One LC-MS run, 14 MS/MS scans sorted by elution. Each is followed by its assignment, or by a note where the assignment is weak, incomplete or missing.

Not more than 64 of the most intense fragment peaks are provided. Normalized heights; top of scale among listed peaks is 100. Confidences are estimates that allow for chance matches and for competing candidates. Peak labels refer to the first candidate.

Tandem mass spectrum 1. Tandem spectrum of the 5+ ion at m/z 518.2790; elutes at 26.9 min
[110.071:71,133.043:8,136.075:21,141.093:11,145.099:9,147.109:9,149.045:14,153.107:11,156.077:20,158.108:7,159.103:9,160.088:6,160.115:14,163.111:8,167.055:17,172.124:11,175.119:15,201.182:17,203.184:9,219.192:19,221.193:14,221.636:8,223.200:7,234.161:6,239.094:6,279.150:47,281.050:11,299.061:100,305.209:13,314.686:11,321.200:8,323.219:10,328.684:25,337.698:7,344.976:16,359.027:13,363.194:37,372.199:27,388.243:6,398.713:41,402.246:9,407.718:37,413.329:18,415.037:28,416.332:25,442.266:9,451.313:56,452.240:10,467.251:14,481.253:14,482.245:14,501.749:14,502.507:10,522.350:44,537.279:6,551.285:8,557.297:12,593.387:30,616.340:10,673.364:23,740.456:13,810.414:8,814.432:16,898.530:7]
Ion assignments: nothing assigned
ID: no peptide assigned

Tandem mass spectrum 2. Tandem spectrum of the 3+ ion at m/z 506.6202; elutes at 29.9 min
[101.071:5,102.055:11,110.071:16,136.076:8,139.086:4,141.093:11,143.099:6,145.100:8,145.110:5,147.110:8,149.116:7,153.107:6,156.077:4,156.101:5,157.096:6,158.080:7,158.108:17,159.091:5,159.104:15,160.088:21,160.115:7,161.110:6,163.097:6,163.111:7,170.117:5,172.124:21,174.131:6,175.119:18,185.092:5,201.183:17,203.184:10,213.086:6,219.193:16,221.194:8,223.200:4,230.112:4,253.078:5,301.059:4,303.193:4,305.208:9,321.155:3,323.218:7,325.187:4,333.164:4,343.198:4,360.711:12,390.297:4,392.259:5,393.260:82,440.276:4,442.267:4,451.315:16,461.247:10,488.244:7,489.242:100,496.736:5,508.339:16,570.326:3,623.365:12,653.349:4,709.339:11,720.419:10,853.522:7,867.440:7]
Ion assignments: 508.34 (y2); 451.32 (y1); 360.71 (y4^2+); 623.37 (y3); 102.06 (imm. E); 720.42 (y4); 101.07 (imm. Q); 325.19 (b3-18); 343.20 (b3); 570.33 (b5)
ID: ITQLNVEPDGK[iTRAQ8plex] [0.90]
Residues whose order the peaks leave open: I1-Q3, L4-N5, V6-E7

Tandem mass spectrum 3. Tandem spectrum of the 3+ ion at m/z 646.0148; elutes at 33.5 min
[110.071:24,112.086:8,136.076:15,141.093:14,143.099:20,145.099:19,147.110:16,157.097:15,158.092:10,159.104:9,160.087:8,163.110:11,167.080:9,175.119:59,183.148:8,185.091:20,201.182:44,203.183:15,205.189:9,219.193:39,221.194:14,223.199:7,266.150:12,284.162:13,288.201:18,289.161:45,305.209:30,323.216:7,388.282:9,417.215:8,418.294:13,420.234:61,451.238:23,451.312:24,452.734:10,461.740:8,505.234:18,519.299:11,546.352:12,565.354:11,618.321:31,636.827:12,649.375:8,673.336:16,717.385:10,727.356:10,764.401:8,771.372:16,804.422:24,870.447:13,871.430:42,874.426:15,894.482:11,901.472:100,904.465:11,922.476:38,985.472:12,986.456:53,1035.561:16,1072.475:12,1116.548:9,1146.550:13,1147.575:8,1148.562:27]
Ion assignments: 901.47 (y9); 175.12 (y1); 289.16 (y3); 922.48 (b6); 618.32 (y6); 305.21 (whole tag); 804.42 (y8); 451.24 (y9^2+); 505.23 (y5); 1035.56 (b7); 284.16 (internal-PSV); 266.15 (internal-PSV-18); 904.47 (b6-18); 894.48 (a6); 452.73 (b6-18^2+); 717.39 (y7); 158.09 (y1-17); 764.40 (b4); 417.22 (b5-18^2+); 112.09 (imm. R-17); 649.38 (b3); 461.74 (b6^2+)
ID: K[iTRAQ8plex]TDDSALPSVITDGGR [0.80]; [iTRAQ8plex]-KTDDSALPSVITDGGR [0.20]

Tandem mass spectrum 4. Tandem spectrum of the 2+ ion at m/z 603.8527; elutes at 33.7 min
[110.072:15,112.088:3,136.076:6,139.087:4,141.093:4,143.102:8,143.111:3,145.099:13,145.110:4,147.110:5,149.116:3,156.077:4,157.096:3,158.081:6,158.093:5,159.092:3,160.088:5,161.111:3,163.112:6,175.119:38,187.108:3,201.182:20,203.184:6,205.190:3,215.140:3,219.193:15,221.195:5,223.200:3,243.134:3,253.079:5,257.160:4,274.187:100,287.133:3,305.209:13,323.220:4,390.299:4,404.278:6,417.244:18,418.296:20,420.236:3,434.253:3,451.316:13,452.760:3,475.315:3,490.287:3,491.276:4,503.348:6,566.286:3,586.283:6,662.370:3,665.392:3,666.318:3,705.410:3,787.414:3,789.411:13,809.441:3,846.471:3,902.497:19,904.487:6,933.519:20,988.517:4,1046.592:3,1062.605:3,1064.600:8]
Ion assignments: 274.19 (y2); 175.12 (y1); 418.30 (b1); 933.52 (b6); 789.41 (y7); 158.09 (y1-17); 257.16 (y2-17); 390.30 (a1); 705.41 (b4); 475.32 (b2); 215.14 (internal-TI); 112.09 (imm. R-17)
ID: [iTRAQ8plex]-IGETIDVR [0.95]
Residues whose order the peaks leave open: E3-T4, I5-D6

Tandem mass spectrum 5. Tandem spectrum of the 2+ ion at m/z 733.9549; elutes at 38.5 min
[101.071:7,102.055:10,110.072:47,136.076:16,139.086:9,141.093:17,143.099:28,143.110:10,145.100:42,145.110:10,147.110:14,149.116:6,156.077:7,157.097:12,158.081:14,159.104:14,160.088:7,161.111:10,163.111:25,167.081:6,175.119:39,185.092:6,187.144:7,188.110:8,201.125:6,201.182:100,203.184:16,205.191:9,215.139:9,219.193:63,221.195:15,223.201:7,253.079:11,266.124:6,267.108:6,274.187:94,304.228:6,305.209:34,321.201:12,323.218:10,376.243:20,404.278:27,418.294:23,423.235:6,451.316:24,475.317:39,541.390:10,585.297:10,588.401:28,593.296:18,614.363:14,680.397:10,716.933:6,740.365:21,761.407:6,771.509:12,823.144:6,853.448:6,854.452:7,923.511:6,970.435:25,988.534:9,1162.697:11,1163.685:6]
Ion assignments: nothing assigned
ID: unidentified

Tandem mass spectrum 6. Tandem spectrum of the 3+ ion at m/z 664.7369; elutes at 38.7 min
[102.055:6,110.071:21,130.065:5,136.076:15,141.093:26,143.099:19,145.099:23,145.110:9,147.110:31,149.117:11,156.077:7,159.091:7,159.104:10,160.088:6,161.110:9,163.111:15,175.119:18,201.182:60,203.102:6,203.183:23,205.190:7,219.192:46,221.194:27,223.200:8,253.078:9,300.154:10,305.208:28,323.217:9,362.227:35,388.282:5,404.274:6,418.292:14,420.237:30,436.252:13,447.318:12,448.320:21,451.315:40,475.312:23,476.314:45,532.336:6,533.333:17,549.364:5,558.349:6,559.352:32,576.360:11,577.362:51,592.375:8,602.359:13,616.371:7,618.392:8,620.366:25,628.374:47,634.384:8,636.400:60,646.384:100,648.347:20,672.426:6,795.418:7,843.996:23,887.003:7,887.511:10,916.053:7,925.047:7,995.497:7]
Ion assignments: 451.32 (y1); 420.24 (b1); 648.35 (b3); 795.42 (b4); 995.50 (b6); 672.43 (y6^2+); 102.06 (imm. E)
ID: [iTRAQ8plex]-DIDFAELK[iTRAQ8plex]K[iTRAQ8plex] as its M+1 isotope [0.85]
Residues whose order the peaks leave open: I2-D3, A5-E6, L7-K8

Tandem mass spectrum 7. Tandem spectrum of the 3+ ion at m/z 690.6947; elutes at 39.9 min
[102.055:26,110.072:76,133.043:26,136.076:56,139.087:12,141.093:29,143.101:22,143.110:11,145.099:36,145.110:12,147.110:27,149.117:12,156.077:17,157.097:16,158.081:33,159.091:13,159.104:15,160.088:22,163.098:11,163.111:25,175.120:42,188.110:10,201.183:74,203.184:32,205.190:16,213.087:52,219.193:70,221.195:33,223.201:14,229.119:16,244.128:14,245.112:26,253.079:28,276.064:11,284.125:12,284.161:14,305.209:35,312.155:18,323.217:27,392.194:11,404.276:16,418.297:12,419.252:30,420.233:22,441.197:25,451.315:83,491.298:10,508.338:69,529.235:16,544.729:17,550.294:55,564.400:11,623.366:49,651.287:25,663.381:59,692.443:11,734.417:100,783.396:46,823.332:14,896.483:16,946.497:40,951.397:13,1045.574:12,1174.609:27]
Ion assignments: 734.42 (b4); 451.32 (y1); 508.34 (y2); 663.38 (b3); 550.29 (b2); 623.37 (y3); 783.40 (y4); 946.50 (b6); 419.25 (b1); 1174.61 (b8); 133.04 (imm. C(cam)); 102.06 (imm. E); 441.20 (internal-PDVE); 312.16 (internal-PDV); 896.48 (y5); 284.13 (internal-APD); 1045.57 (b7)
ID: [iTRAQ8plex]-NMIAPDVELC[Carbamidomethyl]DGK[iTRAQ8plex] [0.99]
Residues whose order the peaks leave open: P5-D6

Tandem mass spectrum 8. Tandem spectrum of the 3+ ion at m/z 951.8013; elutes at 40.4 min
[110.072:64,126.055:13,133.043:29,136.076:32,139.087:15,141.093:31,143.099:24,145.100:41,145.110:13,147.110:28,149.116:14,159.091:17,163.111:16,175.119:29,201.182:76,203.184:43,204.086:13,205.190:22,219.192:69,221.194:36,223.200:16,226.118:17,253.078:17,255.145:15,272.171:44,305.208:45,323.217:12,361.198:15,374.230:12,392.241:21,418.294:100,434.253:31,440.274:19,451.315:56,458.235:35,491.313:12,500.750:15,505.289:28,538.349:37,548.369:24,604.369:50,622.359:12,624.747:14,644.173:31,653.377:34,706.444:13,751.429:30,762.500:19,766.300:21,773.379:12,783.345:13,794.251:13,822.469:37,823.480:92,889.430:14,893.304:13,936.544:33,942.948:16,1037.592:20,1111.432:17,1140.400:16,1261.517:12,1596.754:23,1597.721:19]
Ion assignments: 823.48 (y5); 451.32 (y1); 604.37 (b3); 822.47 (b5); 538.35 (y2); 653.38 (y3); 434.25 (b1); 751.43 (b4); 133.04 (imm. C(cam)); 505.29 (b2)
ID: [iTRAQ8plex]-EAVFANTC[Carbamidomethyl]EDC[Carbamidomethyl]NTTIGIDSK[iTRAQ8plex] [0.90]
Residues whose order the peaks leave open: N6-I15, G16-I17

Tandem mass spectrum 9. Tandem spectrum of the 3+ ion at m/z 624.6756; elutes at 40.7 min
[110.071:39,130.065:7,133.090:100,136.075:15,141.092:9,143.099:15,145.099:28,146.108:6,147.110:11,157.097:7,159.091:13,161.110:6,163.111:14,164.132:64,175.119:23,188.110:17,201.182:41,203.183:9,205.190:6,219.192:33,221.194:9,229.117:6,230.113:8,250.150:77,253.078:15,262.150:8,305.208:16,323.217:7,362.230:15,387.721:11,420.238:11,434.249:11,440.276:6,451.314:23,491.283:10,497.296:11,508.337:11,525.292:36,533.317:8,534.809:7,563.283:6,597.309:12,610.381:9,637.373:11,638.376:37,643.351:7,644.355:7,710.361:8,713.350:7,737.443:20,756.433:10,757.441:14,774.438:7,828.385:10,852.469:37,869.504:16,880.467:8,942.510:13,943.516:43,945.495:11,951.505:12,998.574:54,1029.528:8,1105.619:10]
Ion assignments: 110.07 (imm. H); 852.47 (a5); 451.31 (y1); 305.21 (whole tag); 951.51 (b6); 637.37 (y3); 387.72 (y4^2+); 508.34 (y2); 434.25 (b1); 756.43 (y4-18); 880.47 (b5); 710.36 (b3); 774.44 (y4)
ID: [iTRAQ8plex]-EEFVAAFHEGK[iTRAQ8plex] [0.90]
Residues whose order the peaks leave open: E2-F3, V4-A5

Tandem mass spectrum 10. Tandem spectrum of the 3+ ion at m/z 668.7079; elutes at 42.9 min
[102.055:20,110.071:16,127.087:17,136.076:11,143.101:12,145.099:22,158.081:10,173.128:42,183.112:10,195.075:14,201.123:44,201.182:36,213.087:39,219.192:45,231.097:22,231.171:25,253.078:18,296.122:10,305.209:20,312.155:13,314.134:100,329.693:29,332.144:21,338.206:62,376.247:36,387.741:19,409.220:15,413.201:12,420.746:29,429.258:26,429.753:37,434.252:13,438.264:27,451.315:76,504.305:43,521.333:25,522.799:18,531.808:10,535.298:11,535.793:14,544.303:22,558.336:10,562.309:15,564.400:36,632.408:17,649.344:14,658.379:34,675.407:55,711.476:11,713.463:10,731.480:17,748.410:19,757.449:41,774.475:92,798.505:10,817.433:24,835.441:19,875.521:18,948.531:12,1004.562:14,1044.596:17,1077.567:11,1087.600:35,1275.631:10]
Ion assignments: 451.32 (y1); 564.40 (y2); 817.43 (b5-18); 544.30 (b2-18); 305.21 (whole tag); 102.06 (imm. E); 835.44 (b5); 748.41 (b4); 562.31 (b2); 649.34 (b3); 434.25 (b1); 948.53 (b6); 1077.57 (b7); 1275.63 (b9-18); 798.51 (y4)
ID: [iTRAQ8plex]-Q[Deamidated]QSVSLEESFIK[iTRAQ8plex] [0.98]
Residues whose order the peaks leave open: S9-F10

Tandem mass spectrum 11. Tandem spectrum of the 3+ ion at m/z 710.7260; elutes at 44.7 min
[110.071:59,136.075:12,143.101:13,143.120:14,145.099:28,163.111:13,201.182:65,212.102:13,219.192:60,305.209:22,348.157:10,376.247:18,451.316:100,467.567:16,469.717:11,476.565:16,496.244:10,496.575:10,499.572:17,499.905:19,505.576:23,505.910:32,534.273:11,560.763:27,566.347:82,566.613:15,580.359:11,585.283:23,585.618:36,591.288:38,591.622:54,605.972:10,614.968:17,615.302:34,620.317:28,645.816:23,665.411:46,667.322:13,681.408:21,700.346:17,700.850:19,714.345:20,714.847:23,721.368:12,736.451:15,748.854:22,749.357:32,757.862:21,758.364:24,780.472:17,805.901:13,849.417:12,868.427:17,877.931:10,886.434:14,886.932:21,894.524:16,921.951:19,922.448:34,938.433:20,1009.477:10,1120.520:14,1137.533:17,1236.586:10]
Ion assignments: 451.32 (y1); 681.41 (y3); 938.43 (b5); 780.47 (y4); 1137.53 (b7); 1120.52 (b7-17); 580.36 (y2); 1009.48 (b6); 1236.59 (b8)
ID: [iTRAQ8plex]-TWDC[Carbamidomethyl]AAQVIVTEK[iTRAQ8plex] as its M+1 isotope [0.90]
Residues whose order the peaks leave open: T1-A5

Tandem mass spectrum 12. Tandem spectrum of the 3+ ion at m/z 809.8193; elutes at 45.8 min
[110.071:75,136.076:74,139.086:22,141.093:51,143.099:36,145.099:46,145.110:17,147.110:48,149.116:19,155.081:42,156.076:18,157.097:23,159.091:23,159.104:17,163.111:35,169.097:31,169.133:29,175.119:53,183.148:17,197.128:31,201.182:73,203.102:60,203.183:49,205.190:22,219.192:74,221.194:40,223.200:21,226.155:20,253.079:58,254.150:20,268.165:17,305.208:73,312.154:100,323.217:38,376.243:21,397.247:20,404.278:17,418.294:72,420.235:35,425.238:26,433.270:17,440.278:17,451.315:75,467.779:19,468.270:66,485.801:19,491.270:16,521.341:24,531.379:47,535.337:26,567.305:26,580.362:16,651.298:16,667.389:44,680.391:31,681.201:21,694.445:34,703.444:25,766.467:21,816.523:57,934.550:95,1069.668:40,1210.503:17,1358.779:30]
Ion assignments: 934.55 (y6); 451.32 (y1); 816.52 (b5); 667.39 (y3); 1069.67 (b8); 1358.78 (y10); 535.34 (b8^2+); 703.44 (b4); 766.47 (y4); 485.80 (b7^2+); 467.78 (y6^2+); 580.36 (y2)
ID: K[iTRAQ8plex]GVNLPGVPVDLPAVSEK[iTRAQ8plex] [0.95]
Residues whose order the peaks leave open: K1-N4, P6-G7, P9-L12, P13-A14

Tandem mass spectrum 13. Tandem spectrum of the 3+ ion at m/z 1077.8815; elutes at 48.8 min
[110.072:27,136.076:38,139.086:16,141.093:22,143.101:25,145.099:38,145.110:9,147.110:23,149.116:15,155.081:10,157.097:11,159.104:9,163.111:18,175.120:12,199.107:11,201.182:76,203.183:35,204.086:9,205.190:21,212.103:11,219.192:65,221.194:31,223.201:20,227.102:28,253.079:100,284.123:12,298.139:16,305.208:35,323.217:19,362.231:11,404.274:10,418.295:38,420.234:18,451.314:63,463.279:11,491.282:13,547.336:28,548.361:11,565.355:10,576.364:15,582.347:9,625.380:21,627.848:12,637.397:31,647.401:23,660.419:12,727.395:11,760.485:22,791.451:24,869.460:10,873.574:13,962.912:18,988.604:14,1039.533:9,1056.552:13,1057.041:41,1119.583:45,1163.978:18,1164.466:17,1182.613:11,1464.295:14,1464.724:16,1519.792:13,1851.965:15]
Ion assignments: 451.31 (y1); 1119.58 (b7); 1057.04 (y16^2+); 418.30 (b1); 547.34 (b2); 625.38 (y3); 660.42 (b3); 869.46 (y5)
ID: [iTRAQ8plex]-LELTNEDPDRVFSLTNVDEDSSK[iTRAQ8plex] [0.75]

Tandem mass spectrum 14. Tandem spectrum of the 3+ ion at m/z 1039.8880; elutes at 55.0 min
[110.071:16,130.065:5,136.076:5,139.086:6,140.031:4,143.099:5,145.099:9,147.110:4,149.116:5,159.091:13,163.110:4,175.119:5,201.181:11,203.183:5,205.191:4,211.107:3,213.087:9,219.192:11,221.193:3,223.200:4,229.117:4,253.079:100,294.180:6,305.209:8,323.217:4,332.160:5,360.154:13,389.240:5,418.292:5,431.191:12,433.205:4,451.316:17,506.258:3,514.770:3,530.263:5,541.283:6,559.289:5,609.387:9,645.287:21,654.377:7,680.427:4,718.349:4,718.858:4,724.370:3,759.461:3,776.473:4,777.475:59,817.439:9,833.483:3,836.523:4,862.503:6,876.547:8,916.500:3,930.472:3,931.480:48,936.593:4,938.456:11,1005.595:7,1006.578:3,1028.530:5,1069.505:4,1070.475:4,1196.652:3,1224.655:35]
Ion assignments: 777.48 (y5); 931.48 (b5); 1224.66 (b8); 645.29 (internal-PDFAVD); 451.32 (y1); 360.15 (internal-PDF); 431.19 (internal-PDFA); 817.44 (b4); 609.39 (y3); 876.55 (y6); 1005.60 (y7); 654.38 (b3); 294.18 (internal-PPV); 1028.53 (b6); 136.08 (imm. Y); 389.24 (y5^2+); 530.26 (internal-PDFAV); 680.43 (y4); 433.21 (internal-DFAV); 759.46 (y5-18); 506.26 (internal-PPVPD)
ID: [iTRAQ8plex]-TTFYNPPVPDFAVDMIEVPAGTK[iTRAQ8plex] [0.99]
Residues whose order the peaks leave open: T1-F3, P7-V8, P9-I16, G21-T22

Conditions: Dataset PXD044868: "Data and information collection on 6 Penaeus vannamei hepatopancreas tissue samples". The sample was sourced from Penaeus vannamei. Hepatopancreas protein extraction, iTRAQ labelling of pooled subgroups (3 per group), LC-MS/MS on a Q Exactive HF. Conditions of this sample: material: hepatopancreas; treatment: white spot syndrome virus infection; time: 12 h post infection. Protease for the digest: trypsin. Acquired on Q Exactive HF.